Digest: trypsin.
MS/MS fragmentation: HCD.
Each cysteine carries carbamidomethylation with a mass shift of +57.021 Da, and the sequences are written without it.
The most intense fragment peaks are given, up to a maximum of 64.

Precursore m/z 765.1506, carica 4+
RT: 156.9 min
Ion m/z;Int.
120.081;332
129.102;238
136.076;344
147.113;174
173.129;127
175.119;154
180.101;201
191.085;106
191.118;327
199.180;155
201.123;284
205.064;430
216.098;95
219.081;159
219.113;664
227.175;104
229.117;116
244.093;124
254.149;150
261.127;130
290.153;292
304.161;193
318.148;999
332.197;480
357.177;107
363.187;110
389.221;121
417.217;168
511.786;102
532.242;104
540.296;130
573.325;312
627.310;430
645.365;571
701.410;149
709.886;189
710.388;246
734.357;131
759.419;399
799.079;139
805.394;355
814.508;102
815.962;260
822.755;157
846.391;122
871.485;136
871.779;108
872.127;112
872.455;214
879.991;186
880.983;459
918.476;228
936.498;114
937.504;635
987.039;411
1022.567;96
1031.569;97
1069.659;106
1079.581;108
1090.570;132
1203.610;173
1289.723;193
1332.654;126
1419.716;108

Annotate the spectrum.
120.081 imm(F), 129.102 y1-H2O+, 136.076 imm(Y), 147.113 y1+, 191.118 a2+, 219.113 b2+, 332.197 b3+, 357.177 int. DVAA, 363.187 y3+, 573.325 y5+, 799.079 y21+++, 814.508 y7+, 822.755 y22+++, 871.779 y23+++, 880.983 y16++, 936.498 y17-NH3++, 1069.659 y10+, 1090.570 y19++

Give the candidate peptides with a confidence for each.
AFLLM(+15.99)ASQYQQPHENDVAALLKPISEK
Chance of being right: 99%

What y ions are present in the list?
y1, y3, y5, y7, y10, y16, y19, y21, y22 and y23.

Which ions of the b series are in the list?
b2 and b3.